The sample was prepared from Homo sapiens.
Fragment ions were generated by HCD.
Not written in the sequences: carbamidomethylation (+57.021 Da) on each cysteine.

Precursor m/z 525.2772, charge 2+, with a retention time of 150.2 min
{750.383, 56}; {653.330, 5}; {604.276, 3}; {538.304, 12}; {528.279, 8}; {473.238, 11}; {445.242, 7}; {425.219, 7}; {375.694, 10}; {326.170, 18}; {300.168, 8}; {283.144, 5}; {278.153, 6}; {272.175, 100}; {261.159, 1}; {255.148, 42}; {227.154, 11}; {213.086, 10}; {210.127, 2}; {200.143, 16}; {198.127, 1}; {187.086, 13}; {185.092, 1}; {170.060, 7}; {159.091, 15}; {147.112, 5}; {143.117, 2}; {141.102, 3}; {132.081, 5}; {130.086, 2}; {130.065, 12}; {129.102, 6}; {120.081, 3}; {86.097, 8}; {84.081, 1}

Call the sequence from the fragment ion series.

Precursor m/z 525.2772 at 2+ works out to 1048.540 Da neutral mass.

y series | from C-terminus | start H2O + H+ (19.018):
y1 147.112: +128.094 = K
y2 278.153: +131.041 = M
y3 425.219: +147.066 = F
y4 538.304: +113.085 = L/I
y5 653.330: +115.026 = D
y6 750.383: +97.053 = P
Beyond the last y ion, up to the whole peptide (MH+): 299.16 = a gap that may be L/I + W (this step gives no order)

These singly charged ions give only part of the sequence: (299.16 Da)PDLFMK. L stands for leucine or isoleucine, which have the same mass.

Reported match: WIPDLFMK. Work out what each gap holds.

Gap 299.16 -> WI (299.163)
Whole peptide: calculated 1048.542 Da, measured 1048.540.

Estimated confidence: very high
Assignments: [(84.081, "immonium K-NH3"), (86.097, "immonium L/I"), (120.081, "immonium F"), (129.102, "y1-H2O"), (130.086, "y1-NH3"), (147.112, "y1"), (159.091, "immonium W"), (185.092, "PD-CO internal"), (213.086, "PD internal"), (261.159, "LF internal"), (272.175, "a2"), (278.153, "y2"), (300.168, "b2"), (326.170, "IPD internal"), (375.694, "y6^2+"), (425.219, "y3"), (473.238, "PDLF internal"), (538.304, "y4"), (604.276, "PDLFM internal"), (653.330, "y5"), (750.383, "y6")]